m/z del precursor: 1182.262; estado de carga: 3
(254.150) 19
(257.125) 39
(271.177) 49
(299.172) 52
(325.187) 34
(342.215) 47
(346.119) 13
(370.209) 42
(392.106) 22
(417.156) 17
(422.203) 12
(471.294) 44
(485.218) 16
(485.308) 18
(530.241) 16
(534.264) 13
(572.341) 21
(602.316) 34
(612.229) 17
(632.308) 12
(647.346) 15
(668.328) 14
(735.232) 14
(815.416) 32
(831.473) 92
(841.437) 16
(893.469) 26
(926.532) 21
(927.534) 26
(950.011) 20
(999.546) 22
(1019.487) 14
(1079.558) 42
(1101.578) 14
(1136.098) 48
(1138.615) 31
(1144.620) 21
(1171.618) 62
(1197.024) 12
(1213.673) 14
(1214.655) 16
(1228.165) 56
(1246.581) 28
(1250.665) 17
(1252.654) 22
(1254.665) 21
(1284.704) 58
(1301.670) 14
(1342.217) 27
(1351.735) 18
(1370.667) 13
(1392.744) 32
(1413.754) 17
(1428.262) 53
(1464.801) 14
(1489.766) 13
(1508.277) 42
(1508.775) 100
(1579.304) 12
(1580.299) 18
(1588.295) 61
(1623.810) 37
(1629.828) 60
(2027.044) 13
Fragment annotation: 534.264 -> y5+, 647.346 -> y6+, 831.473 -> y8+, 1629.828 -> y16+, 815.416 -> y16++, 893.469 -> y17++, 950.011 -> y18++, 999.546 -> y19++, 1079.558 -> y20++, 1136.098 -> y21++, 1171.618 -> y22++, 1228.165 -> y23++, 1284.704 -> y24++, 1342.217 -> y25++, 1392.744 -> y26++, 1428.262 -> y27++, 1508.277 -> y28++, 1588.295 -> y29++, 1623.810 -> y30++, 299.172 -> b4+, 370.209 -> b5+, 530.241 -> b6+, 271.177 -> a4+, 342.215 -> a5+, 392.106 -> internal-AC(+57.02)C(+57.02), 1508.775 -> y28++ isotope
Assignment: GGALAC(+57.02)C(+57.02)ATDLLALC(+57.02)VLRPPGEFGVDIALGSSQR (prob. 0.99)
PTMs: carbamidomethylation on C6, carbamidomethylation on C7 and carbamidomethylation on C15
Elemental formula: C151H250N44O48S3
Calculated monoisotopic mass: 3543.7636 Da
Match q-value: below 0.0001
Protein: Glycine cleavage system P protein (gldc, A0A8C4I757)
Position in protein: 297-330
Organism: Dicentrarchus labrax

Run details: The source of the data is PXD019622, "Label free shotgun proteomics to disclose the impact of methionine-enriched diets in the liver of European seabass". Organism of origin: Dicentrarchus labrax. The sample: material: liver; time: 85 days of feeding. The sample was digested using trypsin. Spectra from Q Exactive.